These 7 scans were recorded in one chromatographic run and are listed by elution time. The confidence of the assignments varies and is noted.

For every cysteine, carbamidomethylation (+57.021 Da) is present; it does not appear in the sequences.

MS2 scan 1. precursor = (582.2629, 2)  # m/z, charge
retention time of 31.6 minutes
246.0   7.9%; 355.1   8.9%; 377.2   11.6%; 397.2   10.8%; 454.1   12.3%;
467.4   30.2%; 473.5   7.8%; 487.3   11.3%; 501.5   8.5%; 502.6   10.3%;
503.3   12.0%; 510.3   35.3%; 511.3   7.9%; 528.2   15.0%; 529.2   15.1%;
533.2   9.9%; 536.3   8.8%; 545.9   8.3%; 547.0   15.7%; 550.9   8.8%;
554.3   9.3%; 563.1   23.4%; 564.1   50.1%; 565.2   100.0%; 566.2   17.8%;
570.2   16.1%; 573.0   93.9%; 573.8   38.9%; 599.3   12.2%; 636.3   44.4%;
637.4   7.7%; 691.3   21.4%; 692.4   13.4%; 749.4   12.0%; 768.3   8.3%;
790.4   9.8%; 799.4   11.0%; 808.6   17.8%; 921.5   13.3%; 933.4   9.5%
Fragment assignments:
y2 +AR	246.0
y3 +M	377.2
y5 +DA	563.1
y6 +Q	691.3
y7 +V	790.4
b3-18	355.1
b4-18	454.1
b7-18	768.3
precursor-18^2+	573.0
Call: ENEVQDAMAR isolated at M+1
Confidence in the match: 0.99
Elemental formula: C45H75N15O19S; Explained intensity: 25%; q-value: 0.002

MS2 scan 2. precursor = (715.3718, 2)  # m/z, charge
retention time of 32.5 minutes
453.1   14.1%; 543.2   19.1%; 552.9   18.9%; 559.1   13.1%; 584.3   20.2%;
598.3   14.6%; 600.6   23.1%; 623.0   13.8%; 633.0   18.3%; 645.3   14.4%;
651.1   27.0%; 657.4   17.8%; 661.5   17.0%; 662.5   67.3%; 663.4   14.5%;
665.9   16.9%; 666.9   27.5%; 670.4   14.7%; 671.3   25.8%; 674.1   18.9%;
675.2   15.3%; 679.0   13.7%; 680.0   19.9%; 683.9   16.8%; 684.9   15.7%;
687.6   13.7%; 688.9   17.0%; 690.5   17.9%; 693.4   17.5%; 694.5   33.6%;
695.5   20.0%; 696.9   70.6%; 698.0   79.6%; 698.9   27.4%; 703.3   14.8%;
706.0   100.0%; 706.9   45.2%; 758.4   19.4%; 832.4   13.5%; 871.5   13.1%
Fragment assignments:
y5	584.3
y7 +SS	758.4
y8 +L	871.5
b6 or y6	671.3
precursor-18^2+	706.0
Call: EVDVDLSSPKPSR isolated at M+1
Confidence in the match: 0.99
Elemental formula: C60H101N17O23; Explained intensity: 18%; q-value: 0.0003

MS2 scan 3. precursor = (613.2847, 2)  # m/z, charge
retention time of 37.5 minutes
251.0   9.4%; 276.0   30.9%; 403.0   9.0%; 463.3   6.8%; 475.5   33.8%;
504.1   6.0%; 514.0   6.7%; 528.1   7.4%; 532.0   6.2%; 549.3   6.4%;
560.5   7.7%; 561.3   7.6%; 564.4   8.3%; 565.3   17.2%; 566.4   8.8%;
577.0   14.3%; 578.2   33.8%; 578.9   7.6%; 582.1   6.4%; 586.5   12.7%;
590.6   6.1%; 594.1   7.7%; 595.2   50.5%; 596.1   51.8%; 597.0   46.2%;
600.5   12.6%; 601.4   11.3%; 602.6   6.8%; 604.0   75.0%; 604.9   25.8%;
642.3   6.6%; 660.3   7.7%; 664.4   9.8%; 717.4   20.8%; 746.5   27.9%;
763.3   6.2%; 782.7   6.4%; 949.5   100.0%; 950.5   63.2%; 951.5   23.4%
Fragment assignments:
y5	565.3
y6 +V	664.4
y9 +PST	949.5
y9^2+	475.5
b2 +CD	276.0
b6	660.3
b6-18	642.3
precursor-18^2+	604.0
y9 13C	950.5
Call: CDPSTVSMSIK isolated at M+1
Confidence in the match: 0.50
Lower-ranked matches: none of these (prob. 0.50)

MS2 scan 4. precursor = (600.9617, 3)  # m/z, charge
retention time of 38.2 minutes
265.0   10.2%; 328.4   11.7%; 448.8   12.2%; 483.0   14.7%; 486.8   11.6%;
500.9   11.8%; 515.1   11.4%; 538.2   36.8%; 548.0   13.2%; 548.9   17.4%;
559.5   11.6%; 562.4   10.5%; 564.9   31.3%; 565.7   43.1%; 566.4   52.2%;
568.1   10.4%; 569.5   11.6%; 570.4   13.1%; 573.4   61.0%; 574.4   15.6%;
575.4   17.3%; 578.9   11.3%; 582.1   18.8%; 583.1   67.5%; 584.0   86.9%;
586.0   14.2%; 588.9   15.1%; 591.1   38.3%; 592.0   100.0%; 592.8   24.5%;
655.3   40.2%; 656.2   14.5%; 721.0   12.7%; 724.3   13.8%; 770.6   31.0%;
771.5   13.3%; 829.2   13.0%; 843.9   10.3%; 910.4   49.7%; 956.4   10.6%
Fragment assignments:
y6	655.3
y6^2+	328.4
y12^2+	582.1
y16^2+	770.6
y17^2+ +F	843.9
b11^2+	538.2
b12^2+ +A	573.4
y6 13C	656.2
Call: IFAAHPPTPAAAPATDDH isolated at M+1
Confidence in the match: 0.65
Lower-ranked matches: none of these (prob. 0.35)

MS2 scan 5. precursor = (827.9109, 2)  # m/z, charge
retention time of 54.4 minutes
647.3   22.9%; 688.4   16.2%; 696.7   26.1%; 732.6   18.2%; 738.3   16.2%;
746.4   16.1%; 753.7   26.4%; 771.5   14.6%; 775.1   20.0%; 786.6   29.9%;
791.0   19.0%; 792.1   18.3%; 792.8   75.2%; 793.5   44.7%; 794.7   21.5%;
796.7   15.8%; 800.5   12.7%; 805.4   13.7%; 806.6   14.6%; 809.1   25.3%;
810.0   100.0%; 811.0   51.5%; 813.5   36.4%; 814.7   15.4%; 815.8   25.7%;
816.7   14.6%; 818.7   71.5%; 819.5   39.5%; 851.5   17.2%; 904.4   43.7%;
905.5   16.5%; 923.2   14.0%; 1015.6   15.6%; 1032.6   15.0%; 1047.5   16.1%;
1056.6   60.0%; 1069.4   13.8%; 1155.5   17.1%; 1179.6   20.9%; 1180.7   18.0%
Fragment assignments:
y6	647.3
y7 +V	746.4
y9 +GT	904.4
y10 +Q	1032.6
y11 +F	1179.6
precursor-18^2+	818.7
y9 13C	905.5
y11 13C	1180.7
Call: FPTEFQGTVTGDINK isolated at M+1
Confidence in the match: 0.90
Elemental formula: C74H112N18O25; Explained intensity: 21%; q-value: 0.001

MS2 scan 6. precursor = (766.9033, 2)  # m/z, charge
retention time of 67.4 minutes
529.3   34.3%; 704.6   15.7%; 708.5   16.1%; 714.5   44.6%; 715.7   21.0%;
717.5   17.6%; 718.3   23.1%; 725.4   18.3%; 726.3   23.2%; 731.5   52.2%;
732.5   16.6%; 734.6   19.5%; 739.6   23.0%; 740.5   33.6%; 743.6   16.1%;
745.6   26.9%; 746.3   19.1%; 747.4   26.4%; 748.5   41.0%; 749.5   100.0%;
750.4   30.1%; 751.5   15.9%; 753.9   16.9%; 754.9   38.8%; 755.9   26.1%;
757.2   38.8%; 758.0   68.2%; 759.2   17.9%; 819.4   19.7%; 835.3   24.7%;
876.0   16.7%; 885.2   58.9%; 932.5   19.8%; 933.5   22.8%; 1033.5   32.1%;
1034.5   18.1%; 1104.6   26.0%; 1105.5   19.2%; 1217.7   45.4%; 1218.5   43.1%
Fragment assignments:
y6	718.3
y7 +T	819.4
y8 +L	932.5
y9 +T	1033.5
y10 +A	1104.6
y11 +L	1217.7
precursor-18^2+	757.2
y9 13C	1034.5
y10 13C	1105.5
y11 13C	1218.5
Call: WQLATLTDVEEVK isolated at M+1
Confidence in the match: 0.98
Elemental formula: C69H110N16O23; Explained intensity: 24%; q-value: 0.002

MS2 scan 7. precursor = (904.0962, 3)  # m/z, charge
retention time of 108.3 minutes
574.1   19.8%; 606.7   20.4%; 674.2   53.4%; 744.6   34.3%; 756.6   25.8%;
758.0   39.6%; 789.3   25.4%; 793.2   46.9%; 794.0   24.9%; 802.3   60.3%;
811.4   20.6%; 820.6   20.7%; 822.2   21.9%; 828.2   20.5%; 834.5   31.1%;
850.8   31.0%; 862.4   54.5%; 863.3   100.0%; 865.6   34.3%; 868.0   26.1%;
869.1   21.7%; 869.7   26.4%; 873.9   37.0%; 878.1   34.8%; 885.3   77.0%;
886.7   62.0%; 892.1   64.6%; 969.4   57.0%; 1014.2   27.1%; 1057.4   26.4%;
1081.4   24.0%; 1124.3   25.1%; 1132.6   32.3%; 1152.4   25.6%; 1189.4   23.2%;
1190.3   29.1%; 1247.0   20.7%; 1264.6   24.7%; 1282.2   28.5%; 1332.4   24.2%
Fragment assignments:
y6	674.2
y7 +Q	802.3
b13	1264.6
b17^2+	862.4
b23^2+	1189.4
b24^2+ +D	1247.0
b9-18	828.2
y14^2+ or b16-18^2+	789.3
y21^2+ or b22^2+	1132.6
Call: EDGSGSELASVTMSIMQALQNNLDAK isolated at M+1
Confidence in the match: 0.60
Lower-ranked matches: none of these (prob. 0.40)

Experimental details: The enzyme used for digestion was trypsin. Fragmentation type: CID. Fragment tolerance: 0.5 m/z.